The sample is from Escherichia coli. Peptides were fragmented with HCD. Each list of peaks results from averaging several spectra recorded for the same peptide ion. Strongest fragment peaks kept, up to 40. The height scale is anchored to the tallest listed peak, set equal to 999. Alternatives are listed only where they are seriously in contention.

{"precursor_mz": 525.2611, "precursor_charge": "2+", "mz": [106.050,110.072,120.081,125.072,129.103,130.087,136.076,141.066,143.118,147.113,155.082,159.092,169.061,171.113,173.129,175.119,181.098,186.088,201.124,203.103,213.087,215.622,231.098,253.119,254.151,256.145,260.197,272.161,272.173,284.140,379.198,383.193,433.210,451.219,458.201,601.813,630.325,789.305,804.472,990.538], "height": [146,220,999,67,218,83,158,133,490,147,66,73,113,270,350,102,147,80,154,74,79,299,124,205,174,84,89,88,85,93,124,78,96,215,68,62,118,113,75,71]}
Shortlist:
* GITEPTPTFS (very high)
Modifications: none | Formula: C47H72N10O17 | Theoretical neutral mass: 1048.5077 Da | Intensity explained: 47% | Cleavages seen: 5 of 9 | Protein match: Phosphoenolpyruvate carboxykinase (ATP) (pckA, P22259) | Residues: 397-406 | Residues whose order the peaks leave open: G1-I2, E4-T6, P7-T8
Peak annotations: y1 106.050, Imm-F 120.081, a2 143.118, b2 171.113, internal-TE-CO 203.103, internal-TE-H2O 213.087, internal-TE 231.098, y2 253.119, b3-H2O 254.151, b3 272.161, b4-H2O 383.193, y4-H2O 433.210, y4 451.219